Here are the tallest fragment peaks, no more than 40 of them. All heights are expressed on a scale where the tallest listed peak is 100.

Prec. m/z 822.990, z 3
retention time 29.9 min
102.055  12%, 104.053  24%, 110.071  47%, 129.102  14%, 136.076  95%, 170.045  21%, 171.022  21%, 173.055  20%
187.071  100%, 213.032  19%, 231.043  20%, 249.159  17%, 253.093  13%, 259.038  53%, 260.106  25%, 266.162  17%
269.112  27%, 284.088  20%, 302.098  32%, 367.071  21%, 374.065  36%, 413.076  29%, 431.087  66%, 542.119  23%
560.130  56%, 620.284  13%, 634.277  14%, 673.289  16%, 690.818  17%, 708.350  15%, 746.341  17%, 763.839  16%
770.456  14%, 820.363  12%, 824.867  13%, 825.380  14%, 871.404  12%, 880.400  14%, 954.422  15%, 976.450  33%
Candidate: C[Pyro-carbamidomethyl]DDGEMQYEDHKPIC[Carbamidomethyl]SHLYS [tentative]
Interpreted peaks:
ion	m/z
imm. E	102.055
imm. M	104.053
imm. H	110.071
imm. Y	136.076
internal DG	173.055
internal GE	187.071
a2	231.043
internal DH	253.093
b2	259.038
internal MQ	260.106
internal HK	266.162
y2	269.112
internal DGE-H2O	284.088
internal DGE	302.098
b3	374.065
b4-H2O	413.076
b4	431.087
b5-H2O	542.119
b5	560.130
internal PIC[Carbamidomethyl]SHL	708.350
y13++	824.867
y15++	954.422
y8	976.450

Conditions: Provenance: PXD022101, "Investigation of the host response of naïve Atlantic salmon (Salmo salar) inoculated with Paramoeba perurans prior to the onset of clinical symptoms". The sample derives from Salmo salar. Recorded for this sample: material: blood serum. Proteolytic enzyme: trypsin. Tandem mass spectra were obtained on Q Exactive by means of HCD fragmentation.